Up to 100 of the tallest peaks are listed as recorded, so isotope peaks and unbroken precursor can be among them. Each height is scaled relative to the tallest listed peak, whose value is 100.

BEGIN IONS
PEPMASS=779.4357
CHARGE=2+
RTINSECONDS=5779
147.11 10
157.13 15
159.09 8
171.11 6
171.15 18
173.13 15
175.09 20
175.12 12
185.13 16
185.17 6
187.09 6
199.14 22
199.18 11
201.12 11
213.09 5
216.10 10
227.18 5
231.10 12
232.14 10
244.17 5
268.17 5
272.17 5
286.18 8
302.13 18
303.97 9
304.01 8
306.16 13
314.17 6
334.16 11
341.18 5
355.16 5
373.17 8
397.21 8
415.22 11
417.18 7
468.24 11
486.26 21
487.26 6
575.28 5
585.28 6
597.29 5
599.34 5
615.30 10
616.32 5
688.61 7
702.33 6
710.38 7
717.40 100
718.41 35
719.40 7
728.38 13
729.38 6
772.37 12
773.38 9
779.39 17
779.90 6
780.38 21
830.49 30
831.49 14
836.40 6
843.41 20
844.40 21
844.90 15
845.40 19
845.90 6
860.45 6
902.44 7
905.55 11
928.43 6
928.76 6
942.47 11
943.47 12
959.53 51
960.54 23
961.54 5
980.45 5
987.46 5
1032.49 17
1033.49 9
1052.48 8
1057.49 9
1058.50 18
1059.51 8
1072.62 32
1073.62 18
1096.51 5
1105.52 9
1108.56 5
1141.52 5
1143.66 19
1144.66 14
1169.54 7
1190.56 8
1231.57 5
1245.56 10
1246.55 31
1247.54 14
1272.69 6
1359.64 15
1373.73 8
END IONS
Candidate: AITEAIEIPQFIGR
Confidence: high
Alternatives: none in contention
Modified residues: none | Formula: C71H116N18O21 | Calculated monoisotopic mass: 1556.8562 Da | Precursor mass error: +0.4 ppm | Bond coverage: 9 of 13 | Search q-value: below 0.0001 | Protein match: Pikachurin (EGFLAM, A3KN33) | Residues the ladder does not order: A1-I2, P9-I12
Assignments: 157.13 a2; 175.12 y1; 185.13 b2; 232.14 y2; 268.17 b3-H2O; 286.18 b3; 302.13 int. TEA; 314.17 int. EAI; 397.21 b4-H2O; 415.22 b4; 468.24 b5-H2O; 486.26 b5; 487.26 b5+i; 599.34 b6; 710.38 b7-H2O; 717.40 y6; 718.41 y6+i; 728.38 b7; 729.38 b7+i; 830.49 y7; 831.49 y7+i; 959.53 y8; 960.54 y8+i; 961.54 y8+2i; 1072.62 y9; 1073.62 y9+i; 1143.66 y10; 1144.66 y10+i; 1272.69 y11

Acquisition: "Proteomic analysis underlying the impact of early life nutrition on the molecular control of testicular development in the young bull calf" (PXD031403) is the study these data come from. The analysed material came from Bos taurus. Recorded for this sample: material: testes parenchyma. Proteins were cut into peptides with trypsin. Setup: Q Exactive, HCD.